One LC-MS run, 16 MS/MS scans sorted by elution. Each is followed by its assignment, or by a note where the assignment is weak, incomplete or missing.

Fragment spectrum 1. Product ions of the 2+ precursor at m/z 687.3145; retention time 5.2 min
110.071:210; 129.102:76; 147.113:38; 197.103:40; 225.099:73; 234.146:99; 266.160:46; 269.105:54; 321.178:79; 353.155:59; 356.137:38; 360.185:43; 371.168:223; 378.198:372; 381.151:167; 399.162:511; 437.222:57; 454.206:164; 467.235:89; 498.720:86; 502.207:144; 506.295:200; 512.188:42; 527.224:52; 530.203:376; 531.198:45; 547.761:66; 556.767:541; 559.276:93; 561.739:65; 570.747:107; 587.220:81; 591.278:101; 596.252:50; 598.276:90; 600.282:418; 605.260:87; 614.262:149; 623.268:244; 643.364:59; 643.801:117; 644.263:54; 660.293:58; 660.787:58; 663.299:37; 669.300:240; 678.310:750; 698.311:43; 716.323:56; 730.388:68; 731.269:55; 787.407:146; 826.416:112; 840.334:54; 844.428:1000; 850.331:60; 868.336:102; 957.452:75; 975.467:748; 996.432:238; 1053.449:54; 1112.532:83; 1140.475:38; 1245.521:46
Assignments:
| m/z | ion |
|---|---|
| 147.113 | y1+ |
| 234.146 | y2+ |
| 321.178 | y3+ |
| 378.198 | y4+ |
| 506.295 | y5+ |
| 730.388 | y7+ |
| 787.407 | y8+ |
| 844.428 | y9+ |
| 975.467 | y10+ |
| 1112.532 | y11+ |
| 556.767 | y11++ |
| 600.282 | y12++ |
| 643.801 | y13++ |
| 399.162 | b4+ |
| 530.203 | b5+ |
| 587.220 | b6+ |
| 731.269 | b8+ |
| 868.336 | b9+ |
| 996.432 | b10+ |
| 498.720 | b10++ |
| 1053.449 | b11+ |
| 527.224 | b11++ |
| 1140.475 | b12+ |
| 570.747 | b12++ |
| 614.262 | b13++ |
| 129.102 | y1-H2O+ |
| 360.185 | y4-H2O+ |
| 826.416 | y9-H2O+ |
| 957.452 | y10-H2O+ |
| 547.761 | y11-H2O++ |
| 591.278 | y12-H2O++ |
| 381.151 | b4-H2O+ |
| 512.188 | b5-H2O+ |
| 850.331 | b9-H2O+ |
| 561.739 | b12-H2O++ |
| 605.260 | b13-H2O++ |
| 371.168 | a4+ |
| 502.207 | a5+ |
| 678.310 | parent-H2O++ |
| 197.103 | internal SH-CO |
| 225.099 | internal SH |
| 266.160 | internal HK |
| 269.105 | internal HM |
| 356.137 | internal SHM |
| 110.071 | immonium H |
Rank 1: SSSHMGGSHKGSSK
ID confidence: very strong
Protein: Uncharacterized protein (CXT95_01455, A0A2N8IXS5)
Protein positions: 16-29
Species: Akkermansia muciniphila
Precursor neutral mass: 1372.614 Da
Order taken from the database: none

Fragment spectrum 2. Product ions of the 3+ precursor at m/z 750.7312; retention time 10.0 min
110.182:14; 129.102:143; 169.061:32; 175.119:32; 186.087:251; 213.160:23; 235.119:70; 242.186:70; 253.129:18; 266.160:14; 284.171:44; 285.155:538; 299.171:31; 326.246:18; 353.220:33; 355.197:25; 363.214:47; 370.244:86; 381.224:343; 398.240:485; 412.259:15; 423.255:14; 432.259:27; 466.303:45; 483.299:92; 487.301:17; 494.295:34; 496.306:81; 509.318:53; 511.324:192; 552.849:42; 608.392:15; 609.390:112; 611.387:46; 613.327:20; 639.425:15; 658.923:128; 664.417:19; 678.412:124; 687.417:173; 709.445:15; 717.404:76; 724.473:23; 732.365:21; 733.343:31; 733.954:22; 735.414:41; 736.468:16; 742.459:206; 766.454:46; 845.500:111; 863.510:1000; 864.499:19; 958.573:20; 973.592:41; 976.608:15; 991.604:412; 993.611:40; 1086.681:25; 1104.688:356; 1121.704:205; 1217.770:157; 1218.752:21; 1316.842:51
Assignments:
| m/z | ion |
|---|---|
| 613.327 | y11++ |
| 129.102 | y1-H2O+ |
Rank 1: LAKEQNKPDPLANEKPAEEK at M+1
ID confidence: weak
Competing matches: LAKEQN(+0.98)KPDPLANEKPAEEK (very weak)
The extra dalton could be deamidation or an isotope peak.
Precursor neutral mass: 2249.172 Da (M+1 peak)

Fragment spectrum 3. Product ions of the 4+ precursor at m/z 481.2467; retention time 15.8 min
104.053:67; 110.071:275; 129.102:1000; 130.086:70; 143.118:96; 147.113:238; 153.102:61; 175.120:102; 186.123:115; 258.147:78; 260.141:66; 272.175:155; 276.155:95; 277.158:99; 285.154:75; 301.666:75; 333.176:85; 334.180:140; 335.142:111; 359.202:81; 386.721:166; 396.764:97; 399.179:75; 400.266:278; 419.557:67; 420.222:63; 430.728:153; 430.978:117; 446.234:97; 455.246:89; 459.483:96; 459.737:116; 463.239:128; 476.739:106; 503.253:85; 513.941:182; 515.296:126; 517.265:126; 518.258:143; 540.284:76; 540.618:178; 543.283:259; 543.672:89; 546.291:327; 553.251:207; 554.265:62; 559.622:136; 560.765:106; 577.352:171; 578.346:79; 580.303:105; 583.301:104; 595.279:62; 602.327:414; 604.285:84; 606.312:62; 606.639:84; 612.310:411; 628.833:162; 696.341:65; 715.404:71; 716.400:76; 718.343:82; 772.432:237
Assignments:
| m/z | ion |
|---|---|
| 175.120 | y1+ |
| 272.175 | y2+ |
| 400.266 | y3+ |
| 515.296 | y4+ |
| 258.147 | y4++ |
| 602.327 | y5+ |
| 301.666 | y5++ |
| 715.404 | y6+ |
| 772.432 | y7+ |
| 386.721 | y7++ |
| 455.246 | y8++ |
| 513.941 | y13+++ |
| 546.291 | y14+++ |
| 430.728 | y15++++ |
| 612.310 | y16+++ |
| 604.285 | b11++ |
| 595.279 | b11-H2O++ |
| 476.739 | parent-H2O++++ |
| 104.053 | immonium M |
| 110.071 | immonium H |
| 430.978 | y15++++ isotope |
Rank 1: SDT(-18.01)PTIREMHGLSDKPR
ID confidence: very weak
Competing matches: SDTPT(-18.01)IREMHGLSDKPR (very weak); S(-18.01)DTPTIREMHGLSDKPR (very weak); SDTPTIRE(-18.01)MHGLSDKPR (very weak)
Too few site-determining ions to place the modification firmly.
Precursor neutral mass: 1920.958 Da

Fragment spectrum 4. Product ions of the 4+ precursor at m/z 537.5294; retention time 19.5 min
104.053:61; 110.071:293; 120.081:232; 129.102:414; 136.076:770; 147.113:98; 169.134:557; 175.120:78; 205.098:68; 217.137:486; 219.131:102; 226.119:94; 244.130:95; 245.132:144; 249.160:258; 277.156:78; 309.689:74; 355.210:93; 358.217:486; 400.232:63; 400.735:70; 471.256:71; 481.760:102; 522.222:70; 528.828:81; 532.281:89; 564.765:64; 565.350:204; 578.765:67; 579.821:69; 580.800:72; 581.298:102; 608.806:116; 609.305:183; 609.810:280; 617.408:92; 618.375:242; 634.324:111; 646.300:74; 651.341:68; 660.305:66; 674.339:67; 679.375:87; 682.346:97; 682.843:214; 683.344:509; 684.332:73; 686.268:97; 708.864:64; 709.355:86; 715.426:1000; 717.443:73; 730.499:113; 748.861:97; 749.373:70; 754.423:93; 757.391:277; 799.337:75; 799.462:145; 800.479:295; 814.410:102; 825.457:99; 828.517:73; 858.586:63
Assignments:
| m/z | ion |
|---|---|
| 175.120 | y1+ |
| 618.375 | y5+ |
| 309.689 | y5++ |
| 715.426 | y6+ |
| 358.217 | y6++ |
| 828.517 | y7+ |
| 708.864 | y12++ |
| 757.391 | y13++ |
| 814.410 | y14++ |
| 277.156 | b2+ |
| 634.324 | b5+ |
| 660.305 | b11++ |
| 609.305 | b16+++ |
| 249.160 | a2+ |
| 244.130 | internal DK |
| 471.256 | internal LDKN |
| 110.071 | immonium H |
| 120.081 | immonium F |
| 136.076 | immonium Y |
Rank 1: YLDKNPGGYC(+71.04)HIPPAKFR
ID confidence: moderate
Precursor neutral mass: 2146.088 Da

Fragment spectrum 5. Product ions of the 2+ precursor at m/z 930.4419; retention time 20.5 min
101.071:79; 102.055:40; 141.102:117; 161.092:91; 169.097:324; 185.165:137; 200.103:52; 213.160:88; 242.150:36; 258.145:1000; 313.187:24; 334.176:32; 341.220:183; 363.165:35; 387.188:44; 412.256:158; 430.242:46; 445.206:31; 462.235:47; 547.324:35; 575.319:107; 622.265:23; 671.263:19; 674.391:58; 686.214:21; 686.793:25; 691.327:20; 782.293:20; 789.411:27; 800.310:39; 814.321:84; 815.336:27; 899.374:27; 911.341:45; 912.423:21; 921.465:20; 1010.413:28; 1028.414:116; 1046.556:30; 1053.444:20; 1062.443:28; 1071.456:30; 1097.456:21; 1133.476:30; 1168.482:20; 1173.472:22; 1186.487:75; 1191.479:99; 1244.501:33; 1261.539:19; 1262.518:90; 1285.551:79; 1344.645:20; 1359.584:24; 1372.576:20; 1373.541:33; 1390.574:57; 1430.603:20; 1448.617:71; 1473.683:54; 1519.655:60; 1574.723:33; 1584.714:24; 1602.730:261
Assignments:
| m/z | ion |
|---|---|
| 161.092 | y2+ |
| 258.145 | y3+ |
| 387.188 | y4+ |
| 814.321 | y9+ |
| 1071.456 | y11+ |
| 1186.487 | y12+ |
| 1285.551 | y13+ |
| 1448.617 | y14+ |
| 1519.655 | y15+ |
| 213.160 | b2+ |
| 341.220 | b3+ |
| 412.256 | b4+ |
| 575.319 | b5+ |
| 674.391 | b6+ |
| 789.411 | b7+ |
| 1046.556 | b9+ |
| 1344.645 | b13+ |
| 1473.683 | b14+ |
| 1602.730 | b15+ |
| 1053.444 | y11-H2O+ |
| 1168.482 | y12-H2O+ |
| 1430.603 | y14-H2O+ |
| 1584.714 | b15-H2O+ |
| 185.165 | a2+ |
| 547.324 | a5+ |
| 141.102 | internal PA-CO |
| 169.097 | internal PA |
| 200.103 | internal QA |
| 242.150 | internal IQ |
| 313.187 | internal IQA |
| 334.176 | internal AYV |
| 363.165 | internal QAY |
| 462.235 | internal QAYV |
| 101.071 | immonium Q |
| 102.055 | immonium E |
Rank 1: VIQAYVDKEN(-17.03)GGSEEPAA
ID confidence: moderate
Precursor neutral mass: 1858.869 Da

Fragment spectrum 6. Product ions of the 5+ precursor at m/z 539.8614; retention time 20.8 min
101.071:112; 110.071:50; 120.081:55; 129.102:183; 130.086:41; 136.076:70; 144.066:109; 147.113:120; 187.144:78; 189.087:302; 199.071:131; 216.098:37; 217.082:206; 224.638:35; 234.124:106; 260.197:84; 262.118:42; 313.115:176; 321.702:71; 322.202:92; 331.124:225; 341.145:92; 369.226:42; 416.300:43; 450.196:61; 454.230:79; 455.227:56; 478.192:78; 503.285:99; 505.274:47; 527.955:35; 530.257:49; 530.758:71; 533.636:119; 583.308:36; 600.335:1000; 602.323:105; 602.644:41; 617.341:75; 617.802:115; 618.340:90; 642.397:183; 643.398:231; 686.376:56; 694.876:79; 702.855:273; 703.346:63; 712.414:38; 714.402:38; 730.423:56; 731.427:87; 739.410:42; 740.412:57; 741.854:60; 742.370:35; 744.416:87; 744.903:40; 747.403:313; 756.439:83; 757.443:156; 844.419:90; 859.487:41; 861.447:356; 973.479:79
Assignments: none
Rank 1: unknown
Precursor neutral mass: 2694.271 Da

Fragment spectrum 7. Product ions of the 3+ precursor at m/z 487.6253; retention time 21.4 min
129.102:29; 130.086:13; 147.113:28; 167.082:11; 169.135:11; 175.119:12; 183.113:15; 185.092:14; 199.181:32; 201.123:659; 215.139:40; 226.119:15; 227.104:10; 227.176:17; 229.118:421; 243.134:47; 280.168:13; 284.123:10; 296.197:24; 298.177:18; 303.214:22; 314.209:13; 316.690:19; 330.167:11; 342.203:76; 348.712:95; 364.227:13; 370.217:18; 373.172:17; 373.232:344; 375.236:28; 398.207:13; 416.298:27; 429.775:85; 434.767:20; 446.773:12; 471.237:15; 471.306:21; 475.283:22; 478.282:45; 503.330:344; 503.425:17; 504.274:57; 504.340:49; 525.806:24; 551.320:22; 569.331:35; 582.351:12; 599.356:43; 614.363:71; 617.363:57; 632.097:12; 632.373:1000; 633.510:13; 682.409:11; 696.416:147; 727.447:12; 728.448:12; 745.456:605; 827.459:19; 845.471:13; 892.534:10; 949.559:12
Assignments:
| m/z | ion |
|---|---|
| 175.119 | y1+ |
| 471.306 | y4+ |
| 696.416 | y6+ |
| 348.712 | y6++ |
| 892.534 | y8+ |
| 446.773 | y8++ |
| 949.559 | y9+ |
| 475.283 | y9++ |
| 525.806 | y10++ |
| 582.351 | y11++ |
| 682.409 | y13++ |
| 185.092 | b2+ |
| 298.177 | b3+ |
| 569.331 | b6+ |
| 167.082 | b2-H2O+ |
| 280.168 | b3-H2O+ |
| 551.320 | b6-H2O+ |
Rank 1: PSLLTGPVPQAKPR
ID confidence: strong
Protein: DNA-directed RNA polymerase subunit alpha (rpoA, B2UL53)
Protein positions: 337-350
Species: Akkermansia muciniphila
Precursor neutral mass: 1459.854 Da
Order taken from the database: P7-V8, P9-Q10, A11-P13

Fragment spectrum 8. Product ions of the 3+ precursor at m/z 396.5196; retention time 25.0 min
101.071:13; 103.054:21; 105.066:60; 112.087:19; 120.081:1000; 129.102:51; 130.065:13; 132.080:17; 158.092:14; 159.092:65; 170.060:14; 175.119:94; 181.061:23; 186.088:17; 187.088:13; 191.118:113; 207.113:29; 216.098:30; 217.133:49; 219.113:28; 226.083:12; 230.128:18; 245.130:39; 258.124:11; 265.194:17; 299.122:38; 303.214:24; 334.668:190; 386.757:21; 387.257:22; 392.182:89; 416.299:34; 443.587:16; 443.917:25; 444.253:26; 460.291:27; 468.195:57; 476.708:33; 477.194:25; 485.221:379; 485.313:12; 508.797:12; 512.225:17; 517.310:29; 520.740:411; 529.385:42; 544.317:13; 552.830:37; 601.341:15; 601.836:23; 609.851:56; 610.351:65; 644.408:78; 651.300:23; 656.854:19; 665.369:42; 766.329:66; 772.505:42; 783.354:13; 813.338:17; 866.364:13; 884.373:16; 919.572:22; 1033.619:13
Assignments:
| m/z | ion |
|---|---|
| 175.119 | y1+ |
| 334.668 | y4++ |
| 783.354 | y5+ |
| 392.182 | y5++ |
| 485.221 | y6++ |
| 520.740 | y7++ |
| 219.113 | b2+ |
| 158.092 | y1-NH3+ |
| 651.300 | y4-NH3+ |
| 766.329 | y5-NH3+ |
| 476.708 | y6-NH3++ |
| 512.225 | y7-NH3++ |
| 191.118 | a2+ |
| 230.128 | internal AW-CO |
| 258.124 | internal AW |
| 112.087 | immonium R-NH3 |
| 120.081 | immonium F |
| 159.092 | immonium W |
Rank 1: FAWDC(+71.04)YRR
ID confidence: moderate
Precursor neutral mass: 1186.537 Da

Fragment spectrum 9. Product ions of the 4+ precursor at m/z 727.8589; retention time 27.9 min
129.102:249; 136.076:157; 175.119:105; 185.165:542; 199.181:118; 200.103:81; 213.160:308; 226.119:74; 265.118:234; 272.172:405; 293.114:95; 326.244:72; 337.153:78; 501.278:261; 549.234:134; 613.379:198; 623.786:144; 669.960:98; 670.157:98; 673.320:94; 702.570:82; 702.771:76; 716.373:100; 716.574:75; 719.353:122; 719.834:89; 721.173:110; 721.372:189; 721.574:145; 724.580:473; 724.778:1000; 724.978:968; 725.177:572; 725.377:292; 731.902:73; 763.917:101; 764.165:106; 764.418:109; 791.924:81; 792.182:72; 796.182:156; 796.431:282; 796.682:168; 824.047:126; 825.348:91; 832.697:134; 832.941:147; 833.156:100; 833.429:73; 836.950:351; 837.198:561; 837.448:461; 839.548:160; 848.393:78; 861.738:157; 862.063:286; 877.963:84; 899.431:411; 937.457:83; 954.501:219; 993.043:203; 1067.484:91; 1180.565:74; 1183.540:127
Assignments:
| m/z | ion |
|---|---|
| 337.153 | y3+ |
| 549.234 | y5+ |
| 825.348 | y7+ |
| 1067.484 | y9+ |
| 1180.565 | y10+ |
| 719.834 | y12++ |
| 824.047 | y23+++ |
| 861.738 | y24+++ |
| 899.431 | y25+++ |
| 213.160 | b2+ |
| 326.244 | b3+ |
| 129.102 | y1-H2O+ |
| 1183.540 | y22-NH3++ |
| 185.165 | a2+ |
Rank 1: VILISRSPSSC(+71.04)GGAAEEINKEFPDSCK
ID confidence: very weak
Precursor neutral mass: 2907.406 Da

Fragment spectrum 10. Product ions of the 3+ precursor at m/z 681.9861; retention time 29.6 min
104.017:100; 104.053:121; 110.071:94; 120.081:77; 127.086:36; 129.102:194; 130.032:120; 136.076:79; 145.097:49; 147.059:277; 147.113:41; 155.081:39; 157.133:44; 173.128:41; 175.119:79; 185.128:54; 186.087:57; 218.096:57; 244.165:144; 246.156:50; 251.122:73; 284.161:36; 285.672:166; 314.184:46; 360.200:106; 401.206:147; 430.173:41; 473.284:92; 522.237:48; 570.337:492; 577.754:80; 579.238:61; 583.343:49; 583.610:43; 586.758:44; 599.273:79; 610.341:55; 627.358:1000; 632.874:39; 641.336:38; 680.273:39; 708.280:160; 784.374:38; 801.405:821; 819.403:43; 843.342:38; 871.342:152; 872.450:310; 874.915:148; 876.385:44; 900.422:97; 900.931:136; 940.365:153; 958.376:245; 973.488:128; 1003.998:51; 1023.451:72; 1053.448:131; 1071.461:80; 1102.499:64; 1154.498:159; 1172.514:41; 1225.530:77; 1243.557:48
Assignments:
| m/z | ion |
|---|---|
| 175.119 | y1+ |
| 246.156 | y2+ |
| 360.200 | y3+ |
| 473.284 | y4+ |
| 570.337 | y5+ |
| 285.672 | y5++ |
| 627.358 | y6+ |
| 314.184 | y6++ |
| 801.405 | y7+ |
| 401.206 | y7++ |
| 973.488 | y9+ |
| 579.238 | b4+ |
| 708.280 | b5+ |
| 871.342 | b6+ |
| 958.376 | b7+ |
| 1071.461 | b8+ |
| 1172.514 | b9+ |
| 586.758 | b9++ |
| 1243.557 | b10+ |
| 784.374 | y7-NH3+ |
| 874.915 | y15-NH3++ |
| 940.365 | b7-H2O+ |
| 1053.448 | b8-H2O+ |
| 1154.498 | b9-H2O+ |
| 577.754 | b9-H2O++ |
| 1225.530 | b10-H2O+ |
| 251.122 | a2+ |
| 127.086 | internal GP-CO |
| 155.081 | internal GP |
| 186.087 | internal NA |
| 430.173 | internal YHE |
| 104.053 | immonium M |
| 110.071 | immonium H |
| 120.081 | immonium F |
| 136.076 | immonium Y |
Rank 1: MFYHEYSLTAC(+71.04)GPLNAR
ID confidence: strong
Protein: Enolase C-terminal domain-containing protein (Amuc_1816, B2UN23)
Protein positions: 1-17
Species: Akkermansia muciniphila
Precursor neutral mass: 2042.936 Da
Order taken from the database: M1-H4

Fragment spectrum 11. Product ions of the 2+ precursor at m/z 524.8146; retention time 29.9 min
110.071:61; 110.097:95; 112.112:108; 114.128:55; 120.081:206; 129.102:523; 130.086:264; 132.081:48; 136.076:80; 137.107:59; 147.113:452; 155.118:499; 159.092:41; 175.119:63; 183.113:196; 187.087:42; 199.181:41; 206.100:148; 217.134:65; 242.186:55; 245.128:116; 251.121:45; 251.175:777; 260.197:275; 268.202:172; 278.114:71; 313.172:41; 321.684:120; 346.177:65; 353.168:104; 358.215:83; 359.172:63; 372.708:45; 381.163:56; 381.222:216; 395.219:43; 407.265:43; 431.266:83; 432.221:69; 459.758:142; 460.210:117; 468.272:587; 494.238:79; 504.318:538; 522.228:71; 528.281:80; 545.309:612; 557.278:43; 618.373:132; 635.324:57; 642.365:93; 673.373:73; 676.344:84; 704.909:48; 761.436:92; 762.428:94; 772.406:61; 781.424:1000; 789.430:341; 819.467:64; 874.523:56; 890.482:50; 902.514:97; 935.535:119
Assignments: none
Rank 1: no reliable match
Precursor neutral mass: 1047.615 Da

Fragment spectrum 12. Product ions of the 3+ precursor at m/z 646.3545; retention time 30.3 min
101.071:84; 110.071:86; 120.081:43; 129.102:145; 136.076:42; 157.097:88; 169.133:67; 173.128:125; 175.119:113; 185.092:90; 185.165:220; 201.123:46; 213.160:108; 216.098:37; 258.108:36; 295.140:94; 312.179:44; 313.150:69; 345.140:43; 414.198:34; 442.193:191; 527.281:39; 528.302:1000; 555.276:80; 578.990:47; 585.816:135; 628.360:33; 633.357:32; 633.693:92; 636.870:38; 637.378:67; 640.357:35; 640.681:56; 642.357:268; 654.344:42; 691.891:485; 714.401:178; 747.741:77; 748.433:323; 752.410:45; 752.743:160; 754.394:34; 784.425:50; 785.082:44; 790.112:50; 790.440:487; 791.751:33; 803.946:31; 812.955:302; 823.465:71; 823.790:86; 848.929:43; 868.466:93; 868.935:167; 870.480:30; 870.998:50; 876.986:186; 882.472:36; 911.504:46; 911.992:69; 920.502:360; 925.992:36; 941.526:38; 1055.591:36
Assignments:
| m/z | ion |
|---|---|
| 175.119 | y1+ |
| 1055.591 | y10+ |
| 528.302 | y10++ |
| 585.816 | y11++ |
| 642.357 | y12++ |
| 691.891 | y13++ |
| 748.433 | y14++ |
| 812.955 | y15++ |
| 876.986 | y16++ |
| 920.502 | y17++ |
| 185.092 | b2+ |
| 313.150 | b3+ |
| 442.193 | b4+ |
| 555.276 | b5+ |
| 654.344 | b6+ |
| 633.357 | y12-H2O++ |
| 803.946 | y15-H2O++ |
| 868.466 | y16-NH3++ |
| 911.992 | y17-NH3++ |
| 295.140 | b3-H2O+ |
| 157.097 | a2+ |
| 414.198 | a4+ |
| 527.281 | a5+ |
| 640.681 | parent-NH3+++ |
| 173.128 | internal IS-CO |
| 185.165 | internal IV-CO |
| 201.123 | internal IS |
| 213.160 | internal IV |
| 216.098 | internal SQ |
| 258.108 | internal QE |
| 345.140 | internal SQE |
| 101.071 | immonium Q |
Rank 1: PSQEIVLDGPGISRALER
ID confidence: very strong
Protein: Bifunctional protein PyrR (pyrR, B2ULR4)
Protein positions: 4-21
Species: Akkermansia muciniphila
Precursor neutral mass: 1936.042 Da
Order taken from the database: G9-E17

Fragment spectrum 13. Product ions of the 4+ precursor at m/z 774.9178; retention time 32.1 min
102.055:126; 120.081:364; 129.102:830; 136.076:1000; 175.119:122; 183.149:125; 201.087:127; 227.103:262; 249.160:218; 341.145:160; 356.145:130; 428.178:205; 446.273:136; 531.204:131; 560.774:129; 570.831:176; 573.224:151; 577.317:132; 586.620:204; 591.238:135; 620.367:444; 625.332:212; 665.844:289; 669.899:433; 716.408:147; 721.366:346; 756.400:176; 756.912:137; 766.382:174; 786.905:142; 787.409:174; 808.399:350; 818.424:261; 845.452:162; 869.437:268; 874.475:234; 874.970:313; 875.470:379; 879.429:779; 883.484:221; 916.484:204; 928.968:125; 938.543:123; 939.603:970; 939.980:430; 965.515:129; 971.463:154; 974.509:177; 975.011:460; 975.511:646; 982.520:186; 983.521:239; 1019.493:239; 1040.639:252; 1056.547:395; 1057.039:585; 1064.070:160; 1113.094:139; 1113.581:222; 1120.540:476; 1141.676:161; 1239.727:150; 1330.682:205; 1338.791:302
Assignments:
| m/z | ion |
|---|---|
| 175.119 | y1+ |
| 716.408 | y6+ |
| 845.452 | y7+ |
| 916.484 | y8+ |
| 1019.493 | y9+ |
| 1120.540 | y10+ |
| 560.774 | y10++ |
| 1330.682 | y12+ |
| 665.844 | y12++ |
| 766.382 | y14++ |
| 879.429 | y16++ |
| 586.620 | y16+++ |
| 928.968 | y17++ |
| 570.831 | b10++ |
| 1239.727 | b11+ |
| 620.367 | b11++ |
| 1338.791 | b12+ |
| 669.899 | b12++ |
| 883.484 | b16++ |
| 974.509 | b27+++ |
| 874.475 | b16-H2O++ |
| 874.970 | b16-NH3++ |
| 341.145 | internal PEN |
| 428.178 | internal PENS |
| 102.055 | immonium E |
| 875.470 | b16-NH3++ isotope |
Rank 1: ATSKPTRWVLVVPENSPITCAEDLQGKR at M+1
ID confidence: strong
Protein: ATP phosphoribosyltransferase (hisG, B2UR48)
Protein positions: 92-119
Species: Akkermansia muciniphila
Precursor neutral mass: 3095.642 Da (M+1 peak)
Order taken from the database: A1-L10, P13-E14, N15-S16, P17-I18, D23-K27

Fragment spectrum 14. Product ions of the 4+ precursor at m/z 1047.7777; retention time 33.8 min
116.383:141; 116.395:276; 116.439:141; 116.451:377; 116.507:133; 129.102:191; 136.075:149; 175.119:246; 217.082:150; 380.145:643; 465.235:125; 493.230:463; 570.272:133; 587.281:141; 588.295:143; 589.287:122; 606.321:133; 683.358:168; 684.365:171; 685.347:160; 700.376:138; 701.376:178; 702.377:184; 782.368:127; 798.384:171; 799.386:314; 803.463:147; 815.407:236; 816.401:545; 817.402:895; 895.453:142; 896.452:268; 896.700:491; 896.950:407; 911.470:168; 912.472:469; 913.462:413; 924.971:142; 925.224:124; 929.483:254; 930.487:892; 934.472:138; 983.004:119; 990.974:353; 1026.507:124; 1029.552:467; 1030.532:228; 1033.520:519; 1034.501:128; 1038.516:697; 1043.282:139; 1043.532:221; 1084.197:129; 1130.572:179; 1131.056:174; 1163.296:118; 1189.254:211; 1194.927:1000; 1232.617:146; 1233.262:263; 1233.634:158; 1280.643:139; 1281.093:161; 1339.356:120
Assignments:
| m/z | ion |
|---|---|
| 175.119 | y1+ |
| 803.463 | y13++ |
| 1130.572 | y18++ |
| 934.472 | y23+++ |
| 1026.507 | y25+++ |
| 1194.927 | y30+++ |
| 1232.617 | y31+++ |
| 217.082 | b2+ |
| 380.145 | b3+ |
| 493.230 | b4+ |
| 606.321 | b5+ |
| 983.004 | y16-NH3++ |
| 588.295 | b5-H2O+ |
| 685.347 | b6-H2O+ |
| 465.235 | a4+ |
| 1043.282 | parent-H2O++++ |
| 1043.532 | parent-NH3++++ |
| 136.075 | immonium Y |
Rank 1: SEYILPHVDGYLKLGQDYDC(+71.04)SDIHLAVNSRPTWRR
ID confidence: very weak
Precursor neutral mass: 4187.082 Da

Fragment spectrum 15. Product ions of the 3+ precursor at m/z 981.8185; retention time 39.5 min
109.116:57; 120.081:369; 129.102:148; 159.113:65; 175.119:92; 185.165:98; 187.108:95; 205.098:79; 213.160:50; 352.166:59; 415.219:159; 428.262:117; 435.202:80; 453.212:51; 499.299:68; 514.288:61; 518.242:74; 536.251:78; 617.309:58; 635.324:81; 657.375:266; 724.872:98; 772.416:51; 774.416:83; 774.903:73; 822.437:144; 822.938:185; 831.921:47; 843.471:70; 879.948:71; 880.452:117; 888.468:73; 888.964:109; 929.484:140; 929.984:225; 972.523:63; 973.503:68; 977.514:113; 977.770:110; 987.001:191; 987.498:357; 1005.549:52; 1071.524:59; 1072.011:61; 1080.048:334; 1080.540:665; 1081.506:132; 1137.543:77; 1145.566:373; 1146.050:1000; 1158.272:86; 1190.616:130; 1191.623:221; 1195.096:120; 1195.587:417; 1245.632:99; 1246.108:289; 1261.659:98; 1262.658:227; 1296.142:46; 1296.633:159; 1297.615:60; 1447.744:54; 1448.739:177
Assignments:
| m/z | ion |
|---|---|
| 175.119 | y1+ |
| 843.471 | y9+ |
| 657.375 | y12++ |
| 822.437 | y15++ |
| 879.948 | y16++ |
| 929.484 | y17++ |
| 987.001 | y18++ |
| 1080.048 | y19++ |
| 1145.566 | y20++ |
| 1195.096 | y21++ |
| 1245.632 | y22++ |
| 1296.142 | y23++ |
| 205.098 | b2+ |
| 352.166 | b3+ |
| 453.212 | b4+ |
| 1071.524 | y19-NH3++ |
| 435.202 | b4-H2O+ |
| 536.251 | b5-H2O+ |
| 635.324 | b6-H2O+ |
| 518.242 | internal TVMW |
| 120.081 | immonium F |
| 822.938 | y15++ isotope |
| 880.452 | y16++ isotope |
| 929.984 | y17++ isotope |
| 987.498 | y18++ isotope |
| 1296.633 | y23++ isotope |
Rank 1: FGFTTVMWDVDTNDWRKPGSSVVAAR at M+1
ID confidence: moderate
Precursor neutral mass: 2942.434 Da (M+1 peak)

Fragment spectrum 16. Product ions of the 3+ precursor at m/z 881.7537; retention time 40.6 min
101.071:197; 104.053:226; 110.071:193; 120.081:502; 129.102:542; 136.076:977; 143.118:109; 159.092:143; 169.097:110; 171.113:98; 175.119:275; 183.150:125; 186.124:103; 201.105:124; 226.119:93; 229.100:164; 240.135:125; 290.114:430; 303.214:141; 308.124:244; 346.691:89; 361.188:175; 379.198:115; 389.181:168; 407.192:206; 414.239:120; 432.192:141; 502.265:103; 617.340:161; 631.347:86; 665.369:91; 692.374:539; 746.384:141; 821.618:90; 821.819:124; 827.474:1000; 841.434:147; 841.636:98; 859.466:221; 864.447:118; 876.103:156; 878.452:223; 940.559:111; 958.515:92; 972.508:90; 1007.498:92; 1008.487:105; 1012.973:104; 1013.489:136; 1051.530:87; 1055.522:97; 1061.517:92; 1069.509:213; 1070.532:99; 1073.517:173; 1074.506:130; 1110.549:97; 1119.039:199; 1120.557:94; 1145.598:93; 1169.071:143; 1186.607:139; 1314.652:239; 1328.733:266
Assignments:
| m/z | ion |
|---|---|
| 175.119 | y1+ |
| 303.214 | y2+ |
| 692.374 | y5+ |
| 346.691 | y5++ |
| 878.452 | y6+ |
| 1007.498 | y7+ |
| 1069.509 | y18++ |
| 1119.039 | y19++ |
| 308.124 | b3+ |
| 407.192 | b4+ |
| 1008.487 | b10+ |
| 290.114 | b3-H2O+ |
| 389.181 | b4-H2O+ |
| 379.198 | a4+ |
| 104.053 | immonium M |
| 136.076 | immonium Y |
| 159.092 | immonium W |
Rank 1: GSYVVNCAITPM(+15.99)VS(-18.01)LCEWPYEKR
ID confidence: very weak
Competing matches: GSYVVNCAIT(-18.01)PM(+15.99)VSLCEWPYEKR (very weak)
Too few site-determining ions to place the modification firmly.
Precursor neutral mass: 2642.239 Da

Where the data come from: The sample was prepared from Akkermansia muciniphila ATCC BAA-835. The sample: strain: MucT (ATCC BAA-835); material: cells; medium: basal medium; treatment: vehicle control; time: 21 h. The proteins underwent trypsin digestion. MS/MS on Orbitrap Exploris 480, fragmentation by HCD.